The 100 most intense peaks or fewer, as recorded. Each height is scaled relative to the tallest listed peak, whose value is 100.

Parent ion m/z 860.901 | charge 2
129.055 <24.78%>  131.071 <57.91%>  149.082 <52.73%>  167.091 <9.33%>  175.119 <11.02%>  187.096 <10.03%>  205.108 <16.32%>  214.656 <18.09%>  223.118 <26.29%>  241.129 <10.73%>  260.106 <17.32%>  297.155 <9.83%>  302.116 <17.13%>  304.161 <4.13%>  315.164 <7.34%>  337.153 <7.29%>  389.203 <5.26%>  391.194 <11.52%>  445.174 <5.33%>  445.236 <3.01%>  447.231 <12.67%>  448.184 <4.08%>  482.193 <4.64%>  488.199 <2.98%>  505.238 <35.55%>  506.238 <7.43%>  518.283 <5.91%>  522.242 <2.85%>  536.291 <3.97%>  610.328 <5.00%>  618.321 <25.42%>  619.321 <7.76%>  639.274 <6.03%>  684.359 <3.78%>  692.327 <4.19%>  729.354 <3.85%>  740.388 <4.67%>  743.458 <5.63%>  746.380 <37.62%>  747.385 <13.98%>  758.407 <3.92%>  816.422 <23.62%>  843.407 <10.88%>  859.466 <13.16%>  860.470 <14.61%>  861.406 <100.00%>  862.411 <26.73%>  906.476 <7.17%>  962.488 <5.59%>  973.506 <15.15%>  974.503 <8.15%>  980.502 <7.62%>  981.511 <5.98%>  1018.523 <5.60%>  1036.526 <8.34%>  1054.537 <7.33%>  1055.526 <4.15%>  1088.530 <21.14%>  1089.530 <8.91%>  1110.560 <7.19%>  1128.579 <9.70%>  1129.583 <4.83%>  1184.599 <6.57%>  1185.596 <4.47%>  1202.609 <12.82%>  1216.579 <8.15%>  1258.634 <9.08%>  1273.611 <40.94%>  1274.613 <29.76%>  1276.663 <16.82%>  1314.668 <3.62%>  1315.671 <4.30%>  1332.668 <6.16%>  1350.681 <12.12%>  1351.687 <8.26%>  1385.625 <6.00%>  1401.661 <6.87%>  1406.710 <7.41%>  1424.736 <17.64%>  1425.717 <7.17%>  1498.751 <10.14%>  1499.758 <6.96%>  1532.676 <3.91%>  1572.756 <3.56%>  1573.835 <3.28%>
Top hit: STMQGQDNIQINSER (prob. 0.99)
Modifications: none; Elemental formula: C67H113N23O28S; Intensity explained: 31%; Bonds covered: 10 of 14; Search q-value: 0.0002; Protein match: Major facilitator superfamily-related transporter, putative (PF3D7_0914700, Q8I305); Residues the ladder does not order: S1-M3, G5-Q6, N8-I9
Explained peaks: 175.119 y1 +R, 304.161 y2 +E, 391.194 y3 +S, 505.238 y4 +N, 618.321 y5 +I, 746.380 y6 +Q, 973.506 y8 +NI, 1088.530 y9 +D, 1273.611 y11 +GQ, 1401.661 y12 +Q, 448.184 b4, 729.354 y6-NH3, 692.327 y12-H2O^2, 302.116 b3-H2O, 297.155 int(INS-H2O), 315.164 int(INS), 506.238 y4 13C, 619.321 y5 13C, 747.385 y6 13C, 974.503 y8 13C, 1089.530 y9 13C, 1274.613 y11 13C

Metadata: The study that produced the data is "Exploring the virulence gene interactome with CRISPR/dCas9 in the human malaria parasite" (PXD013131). The origin of the sample is Plasmodium falciparum 3D7. Sample conditions: strain: 3D7. The protease used was trypsin. These are HCD spectra acquired on Q Exactive HF-X.